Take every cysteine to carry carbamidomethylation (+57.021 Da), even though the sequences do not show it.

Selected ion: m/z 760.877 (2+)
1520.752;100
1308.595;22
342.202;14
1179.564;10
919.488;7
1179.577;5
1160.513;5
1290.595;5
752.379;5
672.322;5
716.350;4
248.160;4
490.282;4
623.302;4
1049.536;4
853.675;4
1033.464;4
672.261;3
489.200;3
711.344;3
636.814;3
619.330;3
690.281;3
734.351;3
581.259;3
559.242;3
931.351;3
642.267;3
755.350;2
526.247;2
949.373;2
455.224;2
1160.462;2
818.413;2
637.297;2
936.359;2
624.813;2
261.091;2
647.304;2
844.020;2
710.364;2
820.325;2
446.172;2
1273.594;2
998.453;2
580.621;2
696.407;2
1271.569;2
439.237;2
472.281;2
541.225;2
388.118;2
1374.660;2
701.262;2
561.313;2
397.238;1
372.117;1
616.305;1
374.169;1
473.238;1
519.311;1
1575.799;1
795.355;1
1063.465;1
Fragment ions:
| m/z | ion |
|---|---|
| 248.160 | y2 +TK |
| 490.282 | y4 +EI |
| 619.330 | y5 +E |
| 734.351 | y6 +D |
| 919.488 | y8 +GK |
| 1179.564 | y10 +ME |
| 1308.595 | y11 +E |
| 711.344 | y12²⁺ +L |
| 342.202 | b3 +VLE |
| 473.238 | b4 +M |
| 1160.513 | b10 |
| 1273.594 | b11 +I |
| 637.297 | b11²⁺ |
| 1374.660 | b12 +T |
| 472.281 | y4-H2O |
| 716.350 | y6-H2O |
| 1290.595 | y11-H2O |
| 455.224 | b4-H2O |
| 752.379 | parent-NH3²⁺ |
| 1520.752 | parent |
Proposed peptides:
  VLEMEGKDEEITK [99%]
Molecular formula: C64H109N15O25S | Calculated mass: 1519.7440 Da | Bond coverage: 11 of 12 | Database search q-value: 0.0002 | Protein match: Filamin-A-interacting protein 1 (FILIP1, Q7Z7B0) | Protein positions: 387-399

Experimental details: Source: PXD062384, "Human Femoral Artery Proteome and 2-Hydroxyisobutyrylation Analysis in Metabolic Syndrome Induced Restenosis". Sample organism: Homo sapiens. Cleavage enzyme: trypsin. Instrument: timsTOF Pro. Fragment m/z values are singly charged equivalents where a charge could be assigned, and as recorded otherwise.